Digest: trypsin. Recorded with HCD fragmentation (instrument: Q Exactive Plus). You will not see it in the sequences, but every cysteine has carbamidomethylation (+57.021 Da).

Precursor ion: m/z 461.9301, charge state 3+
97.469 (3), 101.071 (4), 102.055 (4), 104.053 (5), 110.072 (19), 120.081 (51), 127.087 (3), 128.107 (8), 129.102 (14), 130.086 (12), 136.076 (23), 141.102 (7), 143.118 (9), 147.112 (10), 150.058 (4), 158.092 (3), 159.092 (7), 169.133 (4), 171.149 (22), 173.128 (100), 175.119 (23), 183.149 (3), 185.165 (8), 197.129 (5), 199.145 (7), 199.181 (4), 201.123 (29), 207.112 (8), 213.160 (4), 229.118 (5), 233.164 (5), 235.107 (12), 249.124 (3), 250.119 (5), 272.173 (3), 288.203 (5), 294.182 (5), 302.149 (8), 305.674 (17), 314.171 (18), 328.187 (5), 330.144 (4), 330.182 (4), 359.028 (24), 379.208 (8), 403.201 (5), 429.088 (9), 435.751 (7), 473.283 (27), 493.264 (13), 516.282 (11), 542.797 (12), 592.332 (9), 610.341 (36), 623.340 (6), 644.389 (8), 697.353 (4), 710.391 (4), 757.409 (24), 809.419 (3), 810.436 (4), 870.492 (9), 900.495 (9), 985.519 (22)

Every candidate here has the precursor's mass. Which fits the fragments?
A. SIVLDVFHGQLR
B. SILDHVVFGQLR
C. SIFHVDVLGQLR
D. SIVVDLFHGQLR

D

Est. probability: 99%
Peak annotations: 173.128 -> a2, 120.081 -> imm(F), 610.341 -> y5, 201.123 -> b2, 473.283 -> y4, 757.409 -> y6, 175.119 -> y1, 985.519 -> y8, 171.149 -> internal VV-CO, 110.072 -> imm(H), 314.171 -> internal VVD, 305.674 -> y5++, 493.264 -> y8++, 542.797 -> y9++, 870.492 -> y7, 592.332 -> y10++, 185.165 -> internal IV-CO, 379.208 -> y6++, 199.145 -> internal VV, 435.751 -> y7++, 229.118 -> internal DL, 288.203 -> y2, 328.187 -> internal VDL, 213.160 -> internal IV, 101.071 -> imm(Q), 158.092 -> y1-NH3